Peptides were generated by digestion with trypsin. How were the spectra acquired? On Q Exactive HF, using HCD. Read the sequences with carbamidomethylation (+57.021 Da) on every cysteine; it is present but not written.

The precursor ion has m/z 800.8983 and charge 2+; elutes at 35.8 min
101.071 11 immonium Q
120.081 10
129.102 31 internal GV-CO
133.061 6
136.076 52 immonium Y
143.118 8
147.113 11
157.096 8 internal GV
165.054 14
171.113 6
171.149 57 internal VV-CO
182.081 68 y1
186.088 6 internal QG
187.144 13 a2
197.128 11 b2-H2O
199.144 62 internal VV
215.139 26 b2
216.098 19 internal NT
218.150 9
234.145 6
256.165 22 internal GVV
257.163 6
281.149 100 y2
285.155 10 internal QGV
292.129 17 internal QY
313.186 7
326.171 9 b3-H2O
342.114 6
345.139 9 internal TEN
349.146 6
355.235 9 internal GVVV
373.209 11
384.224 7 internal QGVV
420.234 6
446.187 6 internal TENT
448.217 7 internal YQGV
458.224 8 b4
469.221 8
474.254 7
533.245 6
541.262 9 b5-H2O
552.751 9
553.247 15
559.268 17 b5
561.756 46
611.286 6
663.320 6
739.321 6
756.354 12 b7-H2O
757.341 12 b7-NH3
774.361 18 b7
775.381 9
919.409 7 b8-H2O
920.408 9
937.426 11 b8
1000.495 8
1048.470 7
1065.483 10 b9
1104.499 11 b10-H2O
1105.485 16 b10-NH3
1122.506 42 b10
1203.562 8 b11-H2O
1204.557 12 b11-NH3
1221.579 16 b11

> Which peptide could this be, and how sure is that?
ITENTSQYQGVVVY
Probability: 99%
Other contenders: none found

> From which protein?
60S ribosome subunit biogenesis protein NIP7 homolog (NIP7, Q9Y221), residues 121 to 134.

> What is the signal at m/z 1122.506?
The ion observed at m/z 1122.506 is b10. It represents the first 10 residues (ITENTSQYQG), charge 1+.